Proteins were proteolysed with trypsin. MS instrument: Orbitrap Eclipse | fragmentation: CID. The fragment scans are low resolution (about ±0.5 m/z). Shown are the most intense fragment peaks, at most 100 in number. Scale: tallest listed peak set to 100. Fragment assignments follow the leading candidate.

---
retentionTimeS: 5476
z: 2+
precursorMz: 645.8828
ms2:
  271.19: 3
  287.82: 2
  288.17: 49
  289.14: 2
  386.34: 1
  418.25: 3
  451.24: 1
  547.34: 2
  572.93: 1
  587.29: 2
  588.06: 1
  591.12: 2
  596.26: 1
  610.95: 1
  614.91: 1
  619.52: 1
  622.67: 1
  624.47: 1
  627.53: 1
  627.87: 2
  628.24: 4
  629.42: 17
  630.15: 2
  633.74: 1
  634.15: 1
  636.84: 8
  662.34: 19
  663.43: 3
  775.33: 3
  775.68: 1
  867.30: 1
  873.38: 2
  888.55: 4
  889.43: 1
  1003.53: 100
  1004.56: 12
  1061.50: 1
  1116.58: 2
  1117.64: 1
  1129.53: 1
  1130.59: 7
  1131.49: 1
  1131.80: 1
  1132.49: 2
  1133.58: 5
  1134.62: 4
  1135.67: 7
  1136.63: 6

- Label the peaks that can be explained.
  y2+	288.17
y5+	629.42
b1+	418.25
b2+	547.34
b3+	662.34
b4+	775.33
b5+	888.55
b6+	1003.53
b7+	1116.58
y2-NH3+	271.19
p-H2O++	636.84
b3+ isotope	663.43
b5+ isotope	889.43
b6+ isotope	1004.56
b7+ isotope	1117.64

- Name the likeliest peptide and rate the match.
  (+304.21)-LEDLIDLR, confident